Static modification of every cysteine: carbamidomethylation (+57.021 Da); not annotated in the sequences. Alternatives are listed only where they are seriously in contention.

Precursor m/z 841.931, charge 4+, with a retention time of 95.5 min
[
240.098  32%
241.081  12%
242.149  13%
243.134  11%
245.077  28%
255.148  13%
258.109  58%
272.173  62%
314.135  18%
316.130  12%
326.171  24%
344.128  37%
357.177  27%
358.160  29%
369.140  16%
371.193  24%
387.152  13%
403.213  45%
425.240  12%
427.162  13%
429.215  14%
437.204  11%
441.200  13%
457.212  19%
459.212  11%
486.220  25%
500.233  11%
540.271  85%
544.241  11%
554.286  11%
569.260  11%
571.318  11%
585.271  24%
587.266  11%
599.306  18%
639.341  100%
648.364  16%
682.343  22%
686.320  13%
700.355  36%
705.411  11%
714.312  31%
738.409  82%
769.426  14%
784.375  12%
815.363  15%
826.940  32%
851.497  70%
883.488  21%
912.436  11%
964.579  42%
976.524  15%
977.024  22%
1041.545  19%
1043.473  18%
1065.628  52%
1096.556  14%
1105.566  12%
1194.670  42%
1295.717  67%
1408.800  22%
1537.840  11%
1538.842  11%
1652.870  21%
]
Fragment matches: 272.173 (y_2+), 403.213 (y_3+), 540.271 (y_4+), 639.341 (y_5+), 738.409 (y_6+), 851.497 (y_7+), 964.579 (y_8+), 1065.628 (y_9+), 1194.670 (y_10+), 1295.717 (y_11+), 648.364 (y_11++), 1408.800 (y_12+), 1537.840 (y_13+), 769.426 (y_13++), 1652.870 (y_14+), 826.940 (y_14++), 883.488 (y_15++), 976.524 (y_16++), 357.177 (b_3+), 486.220 (b_4+), 599.306 (b_5+), 700.355 (b_6+), 912.436 (b_8+), 1043.473 (b_9+), 255.148 (y_2-NH3+), 1096.556 (y_18-NH3++), 682.343 (b_6-H2O+), 240.098 (EQ-H2O internal), 242.149 (LQ internal), 243.134 (EL internal), 245.077 (DE internal), 258.109 (EQ internal), 314.135 (TPD internal), 316.130 (EW internal), 344.128 (PDM internal), 358.160 (LDE internal), 369.140 (EQE-H2O internal), 371.193 (QEL internal), 387.152 (EQE internal), 429.215 (EWL internal), 457.212 (PDML internal), 459.212 (DELT internal), 500.233 (EQEL internal), 544.241 (EWLD internal), 585.271 (PDMLQ internal), 714.312 (PDMLQE internal), 977.024 (y_16++ isotope), 1538.842 (y_13+ isotope)
Top hit: VEQELTPDMLQEWLDELTETLLVVHMPR (99%)
Mods: none; Molecular formula: C149H238N36O48S2; Theoretical neutral mass: 3363.6731 Da; Intensity explained: 87%; Cleavages seen: 21 of 27; From protein: Antithrombin-III (SERPINC1, P41361); Taxon: Bos taurus

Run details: Sample organism: Mus musculus. The digest was prepared with trypsin. MS instrument: Q Exactive.